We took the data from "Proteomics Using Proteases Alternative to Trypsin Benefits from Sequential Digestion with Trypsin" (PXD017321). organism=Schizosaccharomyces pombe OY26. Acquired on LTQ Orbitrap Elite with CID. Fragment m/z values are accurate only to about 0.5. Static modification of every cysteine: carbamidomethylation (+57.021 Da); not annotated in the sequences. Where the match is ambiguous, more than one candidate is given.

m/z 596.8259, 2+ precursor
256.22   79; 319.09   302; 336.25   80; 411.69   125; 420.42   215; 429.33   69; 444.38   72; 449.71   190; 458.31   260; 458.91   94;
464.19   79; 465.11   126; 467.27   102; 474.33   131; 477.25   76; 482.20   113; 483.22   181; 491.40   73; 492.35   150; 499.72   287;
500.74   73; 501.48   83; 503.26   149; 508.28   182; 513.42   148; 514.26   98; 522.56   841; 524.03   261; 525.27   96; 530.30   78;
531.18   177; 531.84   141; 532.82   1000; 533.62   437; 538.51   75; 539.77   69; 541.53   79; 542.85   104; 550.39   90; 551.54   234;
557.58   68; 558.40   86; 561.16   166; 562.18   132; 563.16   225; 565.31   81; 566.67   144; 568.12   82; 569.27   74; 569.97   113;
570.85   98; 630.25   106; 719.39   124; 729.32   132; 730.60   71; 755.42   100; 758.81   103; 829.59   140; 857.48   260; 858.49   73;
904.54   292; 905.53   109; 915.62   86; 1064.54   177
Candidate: KCGKRKVWM
Match confidence: very high
Modifications: only the fixed ones
Chemical formula: C52H89N17O11S2
Calculated mass: 1191.6369 Da
Backbone bonds with an ion: 6 of 8
Order taken from the database: G3-K4, K6-V7
Peaks accounted for:
* 532.82 = y8++
* 522.56 = b8++
* 319.09 = y2-NH3
* 904.54 = y7
* 857.48 = b7
* 563.16 = y4
* 1064.54 = y8
* 474.33 = b4
* 719.39 = y5
* 905.53 = y7 13C
* 630.25 = b5
* 336.25 = y2
* 858.49 = b7 13C
* 429.33 = b7++